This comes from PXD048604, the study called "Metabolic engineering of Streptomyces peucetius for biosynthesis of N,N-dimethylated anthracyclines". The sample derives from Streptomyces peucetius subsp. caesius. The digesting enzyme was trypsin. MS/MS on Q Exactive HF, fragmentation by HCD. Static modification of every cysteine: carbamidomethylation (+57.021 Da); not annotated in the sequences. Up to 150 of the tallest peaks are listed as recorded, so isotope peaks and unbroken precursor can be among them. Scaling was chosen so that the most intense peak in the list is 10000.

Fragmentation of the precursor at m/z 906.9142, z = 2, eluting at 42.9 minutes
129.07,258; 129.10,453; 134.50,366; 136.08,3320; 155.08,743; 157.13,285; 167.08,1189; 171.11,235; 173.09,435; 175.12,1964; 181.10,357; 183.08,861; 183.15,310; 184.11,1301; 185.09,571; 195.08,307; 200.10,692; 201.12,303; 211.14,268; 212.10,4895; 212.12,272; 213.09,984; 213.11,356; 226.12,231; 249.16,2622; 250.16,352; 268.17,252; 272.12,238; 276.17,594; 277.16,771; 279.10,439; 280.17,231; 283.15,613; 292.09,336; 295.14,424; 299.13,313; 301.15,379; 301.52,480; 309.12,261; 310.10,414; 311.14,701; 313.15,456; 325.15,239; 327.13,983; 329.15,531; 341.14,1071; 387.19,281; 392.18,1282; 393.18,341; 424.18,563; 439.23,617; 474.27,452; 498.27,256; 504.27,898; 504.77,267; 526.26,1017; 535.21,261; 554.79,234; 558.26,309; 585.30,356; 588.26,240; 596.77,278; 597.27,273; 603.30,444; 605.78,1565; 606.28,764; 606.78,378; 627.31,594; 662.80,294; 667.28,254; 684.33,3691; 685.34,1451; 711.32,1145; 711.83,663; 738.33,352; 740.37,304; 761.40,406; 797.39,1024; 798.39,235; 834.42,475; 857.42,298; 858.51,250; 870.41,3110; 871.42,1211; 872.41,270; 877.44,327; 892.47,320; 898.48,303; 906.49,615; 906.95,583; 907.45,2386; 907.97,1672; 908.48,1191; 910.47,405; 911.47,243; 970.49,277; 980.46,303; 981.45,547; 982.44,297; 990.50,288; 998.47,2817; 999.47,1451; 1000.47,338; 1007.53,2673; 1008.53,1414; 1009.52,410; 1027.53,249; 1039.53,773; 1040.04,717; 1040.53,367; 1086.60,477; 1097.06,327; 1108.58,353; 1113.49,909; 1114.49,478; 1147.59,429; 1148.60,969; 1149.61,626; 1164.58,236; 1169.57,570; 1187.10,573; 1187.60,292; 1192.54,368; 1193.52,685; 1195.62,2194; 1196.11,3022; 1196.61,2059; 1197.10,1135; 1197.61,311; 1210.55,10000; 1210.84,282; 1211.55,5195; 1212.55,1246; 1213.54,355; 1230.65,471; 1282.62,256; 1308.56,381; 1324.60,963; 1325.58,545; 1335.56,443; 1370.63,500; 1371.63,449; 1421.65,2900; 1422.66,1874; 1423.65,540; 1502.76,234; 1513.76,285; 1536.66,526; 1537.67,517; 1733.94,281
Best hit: LYDPNPDQWGTSYTR
How sure: 0.99
PTMs: none; Mass error: +1.3 ppm; Intensity explained: 57%; Bonds covered: 13 of 14; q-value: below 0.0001; Observed mass: 1811.814 Da
Peak assignments:
- imm. Y, 136.08
- y1, 175.12
- internal PN-CO, 184.11
- internal DP-CO, 185.09
- internal PN, 212.10
- internal DP, 213.09
- internal PN+i, 213.11
- a2, 249.16
- a2+i, 250.16
- y2, 276.17
- b2, 277.16
- internal YD, 279.10
- internal DPN, 327.13
- internal PDQ, 341.14
- b3, 392.18
- b3+i, 393.18
- internal DPNP, 424.18
- y3, 439.23
- y4, 526.26
- y10-H2O(2+), 596.77
- y10-NH3(2+), 597.27
- y10(2+), 605.78
- y10(2+)+i, 606.28
- y10(2+)+2i, 606.78
- y5, 627.31
- y11(2+), 662.80
- y6, 684.33
- y6+i, 685.34
- y12(2+), 711.32
- y12(2+)+i, 711.83
- y7, 870.41
- y7+i, 871.42
- y8-H2O, 980.46
- y8-NH3, 981.45
- y8-NH3+i, 982.44
- y8, 998.47
- y8+i, 999.47
- y8+2i, 1000.47
- y9, 1113.49
- y9+i, 1114.49
- y10-H2O, 1192.54
- y10-NH3, 1193.52
- y10, 1210.55
- y10+i, 1211.55
- y10+2i, 1212.55
- y11, 1324.60
- y12, 1421.65
- y12+i, 1422.66
- y12+2i, 1423.65
- y13, 1536.66
- y13+i, 1537.67